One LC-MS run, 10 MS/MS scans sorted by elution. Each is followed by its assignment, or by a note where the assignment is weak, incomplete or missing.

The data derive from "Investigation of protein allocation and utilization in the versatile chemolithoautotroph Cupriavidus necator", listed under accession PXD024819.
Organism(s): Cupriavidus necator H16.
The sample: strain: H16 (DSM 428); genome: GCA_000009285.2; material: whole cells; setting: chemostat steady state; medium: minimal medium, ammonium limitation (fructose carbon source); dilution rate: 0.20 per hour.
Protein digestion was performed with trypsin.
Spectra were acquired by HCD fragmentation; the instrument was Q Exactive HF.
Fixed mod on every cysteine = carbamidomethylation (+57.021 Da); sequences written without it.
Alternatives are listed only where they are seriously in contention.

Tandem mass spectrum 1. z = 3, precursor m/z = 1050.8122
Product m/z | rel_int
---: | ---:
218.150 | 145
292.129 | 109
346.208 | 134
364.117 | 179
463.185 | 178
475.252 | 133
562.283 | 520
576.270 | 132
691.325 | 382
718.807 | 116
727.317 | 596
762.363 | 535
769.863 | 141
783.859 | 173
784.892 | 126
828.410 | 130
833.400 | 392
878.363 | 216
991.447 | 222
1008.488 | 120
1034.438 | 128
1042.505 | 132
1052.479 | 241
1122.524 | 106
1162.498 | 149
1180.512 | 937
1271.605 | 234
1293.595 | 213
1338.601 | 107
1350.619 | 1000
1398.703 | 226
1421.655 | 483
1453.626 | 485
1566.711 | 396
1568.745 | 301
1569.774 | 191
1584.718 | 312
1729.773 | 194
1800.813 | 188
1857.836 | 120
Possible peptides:
* TDM[Oxidation]VIFRENSEDIYAGIEW[Dioxidation]AAESEQAK (90%)
Chemical formula: C135H204N34O51S
Backbone bonds with an ion: 19 of 26
Order not fixed by the main ion series: T1-M3, F6-E8, S10-E11, E18-W19, A26-K27
Identified fragments: 1350.62 = y12, 1180.51 = y10, 727.32 = b12++, 762.36 = y7, 562.28 = y5, 1453.63 = b12, 1421.66 = y13, 1566.71 = b13, 833.40 = y8, 691.33 = y6, 1584.72 = y14, 991.45 = b8-NH3, 1293.60 = y11, 1729.77 = b14, 1800.81 = b15, 364.12 = b3, 463.19 = b4, 783.86 = b13++, 1162.50 = y10-H2O, 218.15 = y2, 346.21 = y3, 475.25 = y4, 576.27 = b5, 1034.44 = y9-NH3, 1857.84 = b16, 1008.49 = b8, 718.81 = b12-NH3++, 292.13 = int YAG, 1338.60 = b11, 1122.52 = b9

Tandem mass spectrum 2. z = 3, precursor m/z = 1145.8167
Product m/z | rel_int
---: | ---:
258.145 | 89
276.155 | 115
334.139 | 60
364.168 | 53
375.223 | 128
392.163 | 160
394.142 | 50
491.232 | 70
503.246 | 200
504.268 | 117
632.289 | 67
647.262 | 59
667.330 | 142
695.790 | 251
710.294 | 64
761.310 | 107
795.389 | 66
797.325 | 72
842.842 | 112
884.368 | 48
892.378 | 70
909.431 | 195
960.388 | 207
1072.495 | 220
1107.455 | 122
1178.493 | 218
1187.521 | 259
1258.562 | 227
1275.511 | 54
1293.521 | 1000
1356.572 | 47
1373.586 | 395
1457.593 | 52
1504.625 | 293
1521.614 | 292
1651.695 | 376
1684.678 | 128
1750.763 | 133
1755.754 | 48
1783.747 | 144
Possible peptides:
* RECTYSYFADPMYVFMDADYNQYEVEK with an M+1 precursor (99%)
Chemical formula: C154H212N34O50S3
Backbone bonds with an ion: 21 of 26
Order not fixed by the main ion series: R1-Y5, E26-K27
Identified fragments: 1293.52 = b10, 1373.59 = y11, 1651.70 = y13, 1504.63 = y12, 1521.61 = b12, 1187.52 = y9, 695.79 = b11++, 1258.56 = y10, 1072.50 = y8, 1178.49 = b9, 960.39 = b7, 909.43 = y7, 392.16 = int PMY, 1783.75 = b14, 667.33 = y5, 1750.76 = y14, 375.22 = y3, 1684.68 = b13, 1107.46 = b8, 504.27 = y4, 276.16 = y2, 842.84 = b13++, 761.31 = b12++, 258.15 = y2-H2O, 797.33 = b6, 491.23 = int PMYV, 892.38 = b14++, 795.39 = y6, 710.29 = b5, 334.14 = int FAD, 647.26 = b10++, 1275.51 = b10-H2O, 394.14 = int FMD, 1755.75 = a14

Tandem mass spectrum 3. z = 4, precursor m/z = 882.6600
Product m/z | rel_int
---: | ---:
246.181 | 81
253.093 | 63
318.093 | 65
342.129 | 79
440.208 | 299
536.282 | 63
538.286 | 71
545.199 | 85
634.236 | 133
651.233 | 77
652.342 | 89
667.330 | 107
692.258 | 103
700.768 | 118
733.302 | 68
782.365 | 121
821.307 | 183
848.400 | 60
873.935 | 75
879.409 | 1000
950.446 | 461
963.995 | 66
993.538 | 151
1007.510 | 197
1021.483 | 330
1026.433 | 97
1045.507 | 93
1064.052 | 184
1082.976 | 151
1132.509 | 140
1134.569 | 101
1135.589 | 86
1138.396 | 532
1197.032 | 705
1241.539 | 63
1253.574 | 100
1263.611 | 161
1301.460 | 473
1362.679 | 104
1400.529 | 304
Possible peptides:
* HDEYFESDDYVLSSAVGHLVEIAAPDEYEVK with an M+1 precursor (99%)
Chemical formula: C158H228N36O56
Backbone bonds with an ion: 18 of 30
Order not fixed by the main ion series: H1-D2, E3-Y4, F5-E6, S7-D9, S14-H18, P25-D26, Y28-E29, V30-K31
Identified fragments: 879.41 = y7, 1197.03 = b21++, 1138.40 = b9, 1301.46 = b10, 950.45 = y8, 1021.48 = y9, 1400.53 = b11, 440.21 = y7++, 1007.51 = y19++, 1064.05 = y20++, 821.31 = b6, 1263.61 = y11, 1082.98 = b19++, 1132.51 = b20++, 634.24 = int PDEYE, 700.77 = b11++, 667.33 = y5, 1362.68 = y12, 1134.57 = y10, 1253.57 = b22++, 1026.43 = b18++, 545.20 = b4, 246.18 = y2, 342.13 = int PDE, 651.23 = b10++, 538.29 = y4, 733.30 = int PDEYEV, 964.00 = y18++, 318.09 = int SDD, 253.09 = b2

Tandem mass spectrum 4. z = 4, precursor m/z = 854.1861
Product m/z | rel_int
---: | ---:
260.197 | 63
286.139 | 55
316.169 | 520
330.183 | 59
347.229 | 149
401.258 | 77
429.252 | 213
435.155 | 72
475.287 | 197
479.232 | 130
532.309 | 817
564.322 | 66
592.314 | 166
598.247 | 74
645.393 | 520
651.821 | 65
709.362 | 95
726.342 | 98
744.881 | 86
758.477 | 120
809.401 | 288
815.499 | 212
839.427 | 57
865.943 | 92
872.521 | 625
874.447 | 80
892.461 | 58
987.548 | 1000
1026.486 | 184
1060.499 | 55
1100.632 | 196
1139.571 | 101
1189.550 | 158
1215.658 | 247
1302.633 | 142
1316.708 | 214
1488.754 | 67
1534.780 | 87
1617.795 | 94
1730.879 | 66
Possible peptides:
* MAILYGGSVKPDNAAELFSMTDIDGGLIGGASLK with an M+2 precursor (99%)
Chemical formula: C150H243N37O49S2
Backbone bonds with an ion: 21 of 33
Order not fixed by the main ion series: M1-I3, G6-V9, K10-A14, S19-M20, G30-A31, L33-K34
Identified fragments: 987.55 = y11, 532.31 = y6, 872.52 = y10, 316.17 = b3, 645.39 = y7, 809.40 = b16++, 1215.66 = y13, 1316.71 = y14, 429.25 = b4, 815.50 = y9, 475.29 = y5, 1100.63 = y12, 592.31 = b5, 347.23 = y3, 479.23 = int LFSM, 758.48 = y8, 709.36 = b14++, 1617.80 = b16, 865.94 = b17++, 1534.78 = y16, 744.88 = b15++, 874.45 = b9-H2O, 401.26 = a4, 598.25 = int PDNAAE, 435.16 = int SMTD, 1488.75 = b15, 564.32 = a5, 1730.88 = b17, 260.20 = y2, 892.46 = b9, 286.14 = int IDG

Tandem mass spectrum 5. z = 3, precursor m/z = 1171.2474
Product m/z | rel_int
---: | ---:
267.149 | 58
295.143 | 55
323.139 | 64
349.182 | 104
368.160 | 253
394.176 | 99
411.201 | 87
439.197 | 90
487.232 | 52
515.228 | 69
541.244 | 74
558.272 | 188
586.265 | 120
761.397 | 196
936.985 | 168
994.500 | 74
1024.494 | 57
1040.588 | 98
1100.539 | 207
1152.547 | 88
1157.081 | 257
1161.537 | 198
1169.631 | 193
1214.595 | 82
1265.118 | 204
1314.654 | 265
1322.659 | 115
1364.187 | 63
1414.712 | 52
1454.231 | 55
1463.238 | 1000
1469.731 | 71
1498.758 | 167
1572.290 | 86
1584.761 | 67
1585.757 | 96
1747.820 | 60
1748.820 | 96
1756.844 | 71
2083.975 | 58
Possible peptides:
* GYFFAPTVVTDLPDDSRLMTDEPFGPVAPVTR with an M+1 precursor (90%)
Chemical formula: C160H240N38O49S
Backbone bonds with an ion: 14 of 31
Order not fixed by the main ion series: G1-F3, P13-D14, S16-D21, P23-R32
Identified fragments: 1463.24 = y27++, 1314.65 = y24++, 1157.08 = y21++, 368.16 = b3, 1100.54 = y20++, 1265.12 = y23++, 1169.63 = y11, 558.27 = a5, 936.99 = y17++, 1498.76 = y28++, 586.27 = b5, 1040.59 = y10, 1572.29 = y29++, 1214.60 = y22++, 994.50 = y18++, 515.23 = b4, 1364.19 = y25++, 267.15 = int FF-CO, 1454.23 = y27-H2O++, 295.14 = int FF, 1414.71 = y26++, 487.23 = a4

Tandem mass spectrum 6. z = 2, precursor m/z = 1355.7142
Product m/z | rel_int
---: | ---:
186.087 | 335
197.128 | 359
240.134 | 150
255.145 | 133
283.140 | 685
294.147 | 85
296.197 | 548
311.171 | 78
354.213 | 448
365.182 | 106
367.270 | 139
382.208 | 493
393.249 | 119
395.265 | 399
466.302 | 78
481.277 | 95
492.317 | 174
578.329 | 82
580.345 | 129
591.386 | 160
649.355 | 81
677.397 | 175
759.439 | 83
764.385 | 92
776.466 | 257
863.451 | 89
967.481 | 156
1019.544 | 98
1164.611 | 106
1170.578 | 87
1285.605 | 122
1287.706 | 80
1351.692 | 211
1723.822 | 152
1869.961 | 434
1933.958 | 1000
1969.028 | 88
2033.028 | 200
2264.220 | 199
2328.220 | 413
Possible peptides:
* ANPVPVVVPIGAEDGFQGVVDLLEM[Oxidation]K with an M+1 precursor (99%)
Chemical formula: C122H197N29O38S
Backbone bonds with an ion: 13 of 25
Order not fixed by the main ion series: A1-N2, P5-V6, P9-I10, G11-D14, G15-Q17, G18-V19, L22-E24, M25-K26
Identified fragments: 1933.96 = y18, 283.14 = b3, 296.20 = int VPV, 382.21 = b4, 354.21 = a4, 1869.96 = y18-CH4SO, 2328.22 = y22, 395.27 = int VPVV, 197.13 = int PV, 186.09 = b2, 776.47 = b8, 1351.69 = y12, 2033.03 = y19, 2264.22 = y22-CH4SO, 677.40 = b7, 492.32 = int PVPVV, 591.39 = int PVPVVV, 967.48 = y18++, 1723.82 = y16, 255.15 = a3, 393.25 = int PVPV, 1164.61 = y22++, 365.18 = b4-NH3, 1019.54 = y9, 764.39 = y6, 863.45 = y7, 1969.03 = y19-CH4SO, 294.15 = y2, 759.44 = b8-NH3, 578.33 = b6, 649.36 = y5, 311.17 = int NPV

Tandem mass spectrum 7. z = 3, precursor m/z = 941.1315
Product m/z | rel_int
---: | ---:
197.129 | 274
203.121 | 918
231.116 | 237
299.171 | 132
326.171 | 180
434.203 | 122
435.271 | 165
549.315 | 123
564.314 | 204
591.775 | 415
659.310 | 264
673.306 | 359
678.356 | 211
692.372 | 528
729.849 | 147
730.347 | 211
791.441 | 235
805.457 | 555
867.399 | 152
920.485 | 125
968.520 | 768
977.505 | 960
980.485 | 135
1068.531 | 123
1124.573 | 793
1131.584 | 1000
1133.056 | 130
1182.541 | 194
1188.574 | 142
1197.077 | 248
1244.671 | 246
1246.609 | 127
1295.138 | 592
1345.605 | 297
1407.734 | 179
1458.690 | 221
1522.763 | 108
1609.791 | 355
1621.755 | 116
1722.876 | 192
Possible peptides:
* MVPVEEGAFHLSDYIYYIQEFIR with an M+2 precursor (99%)
Chemical formula: C133H191N29O37S
Backbone bonds with an ion: 14 of 22
Order not fixed by the main ion series: M1-V2, E5-H10, F21-R23
Identified fragments: 1131.58 = y8, 203.12 = a2, 968.52 = y7, 1295.14 = y21++, 805.46 = y6, 692.37 = y5, 1609.79 = y12, 197.13 = int VP, 1197.08 = y19++, 1244.67 = y9, 231.12 = b2, 564.31 = y4, 1722.88 = y13, 326.17 = int PVE, 1407.73 = y10, 435.27 = y3, 1188.57 = y19-NH3++, 1246.61 = y20++, 1522.76 = y11

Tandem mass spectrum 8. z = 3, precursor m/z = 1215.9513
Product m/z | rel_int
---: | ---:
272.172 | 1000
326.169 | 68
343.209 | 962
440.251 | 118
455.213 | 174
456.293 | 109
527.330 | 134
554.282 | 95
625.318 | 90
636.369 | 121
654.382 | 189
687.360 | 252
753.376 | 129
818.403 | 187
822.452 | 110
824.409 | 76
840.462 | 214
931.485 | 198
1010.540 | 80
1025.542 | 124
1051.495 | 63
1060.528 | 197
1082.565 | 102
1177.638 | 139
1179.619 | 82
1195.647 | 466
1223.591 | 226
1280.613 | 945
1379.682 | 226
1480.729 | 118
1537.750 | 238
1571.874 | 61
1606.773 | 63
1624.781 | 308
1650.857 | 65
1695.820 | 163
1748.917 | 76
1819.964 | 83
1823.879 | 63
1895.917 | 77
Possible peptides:
* VGSPVTLWGQGLPIDEVAQASGTVGYELMCALAPR with an M+3 precursor (99%)
Chemical formula: C161H256N42O50S2
Backbone bonds with an ion: 23 of 34
Order not fixed by the main ion series: V1-V5, T6-L7, G9-Q10, P13-V17, P34-R35
Identified fragments: 272.17 = y2, 343.21 = y3, 1280.61 = y11, 1195.65 = b12, 1624.78 = y15, 687.36 = y6, 1537.75 = y14, 1379.68 = y12, 1223.59 = y10, 840.46 = b8, 931.49 = y8, 1060.53 = y9, 654.38 = b7, 818.40 = y7, 455.21 = int PIDE, 1695.82 = y16, 1177.64 = b12-H2O, 527.33 = y5, 1025.54 = b10, 636.37 = b7-H2O, 440.25 = b5, 1480.73 = y13, 822.45 = b8-H2O, 456.29 = y4, 1082.57 = b11, 554.28 = int PIDEV, 625.32 = int PIDEVA, 1819.96 = b18, 1748.92 = b17, 326.17 = int PID, 1823.88 = y17, 1606.77 = y15-H2O

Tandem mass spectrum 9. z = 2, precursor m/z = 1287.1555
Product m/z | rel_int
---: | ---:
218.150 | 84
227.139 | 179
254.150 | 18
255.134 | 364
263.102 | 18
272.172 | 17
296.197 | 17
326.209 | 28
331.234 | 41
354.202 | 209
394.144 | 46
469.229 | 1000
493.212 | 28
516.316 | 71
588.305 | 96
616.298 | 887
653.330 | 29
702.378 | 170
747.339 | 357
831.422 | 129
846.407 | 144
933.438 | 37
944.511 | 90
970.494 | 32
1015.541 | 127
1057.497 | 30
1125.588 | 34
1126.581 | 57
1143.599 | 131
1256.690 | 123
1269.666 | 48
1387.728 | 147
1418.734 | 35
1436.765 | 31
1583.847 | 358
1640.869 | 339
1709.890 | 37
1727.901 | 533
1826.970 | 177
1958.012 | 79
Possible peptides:
* [Delta:H(2)C(2)]-DLVDFMVSGPVMIQALEGENAIAK (90%)
Backbone bonds with an ion: 18 of 23
Order not fixed by the main ion series: D1-L2, P10-V11, G18-E19, N20-A21, A23-K24
Identified fragments: 469.23 = b4, 616.30 = b5, 1727.90 = y17, 255.13 = b2, 1583.85 = y15, 747.34 = b6, 1640.87 = y16, 354.20 = b3, 227.14 = a2, 1826.97 = y18, 702.38 = y7, 1387.73 = y13, 846.41 = b7, 1143.60 = y11, 831.42 = y8, 1015.54 = y10, 1256.69 = y12, 588.31 = a5, 944.51 = y9, 218.15 = y2, 1958.01 = y19, 516.32 = y5, 1126.58 = y11-NH3, 394.14 = int DFM, 331.23 = y3, 933.44 = b8, 1709.89 = y17-H2O, 1125.59 = y11-H2O, 970.49 = y19-H2O++, 493.21 = int VDFM, 326.21 = a3, 254.15 = int GPV, 263.10 = int DF

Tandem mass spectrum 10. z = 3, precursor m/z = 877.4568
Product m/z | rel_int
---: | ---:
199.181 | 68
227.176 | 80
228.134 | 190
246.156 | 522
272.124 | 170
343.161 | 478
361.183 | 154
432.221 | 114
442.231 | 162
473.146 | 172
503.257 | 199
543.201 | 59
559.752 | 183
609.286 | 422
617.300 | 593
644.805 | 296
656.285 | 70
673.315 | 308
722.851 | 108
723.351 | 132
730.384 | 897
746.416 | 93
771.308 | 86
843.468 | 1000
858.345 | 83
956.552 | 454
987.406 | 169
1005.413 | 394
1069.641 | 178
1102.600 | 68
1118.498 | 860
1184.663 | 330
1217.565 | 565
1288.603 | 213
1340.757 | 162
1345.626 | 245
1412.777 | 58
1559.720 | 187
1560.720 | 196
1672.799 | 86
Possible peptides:
* Q[Deamidated]FMHIDSFIVAGVDLILINAADAR (60%)
* QFMHIDSFIVAGVDLILINAADAR with an M+1 precursor (30%)
Deamidation and a 13C precursor both add about 1 Da.
Identified fragments (first sequence): 843.47 = y8, 730.38 = y7, 617.30 = y6, 246.16 = y2, 343.16 = int AGVD, 956.55 = y9, 1184.66 = y11, 503.26 = y5, 228.13 = int IN, 1069.64 = y10, 272.12 = int GVD, 1340.76 = y13, 361.18 = y3, 432.22 = y4, 227.18 = int LI, 199.18 = int LI-CO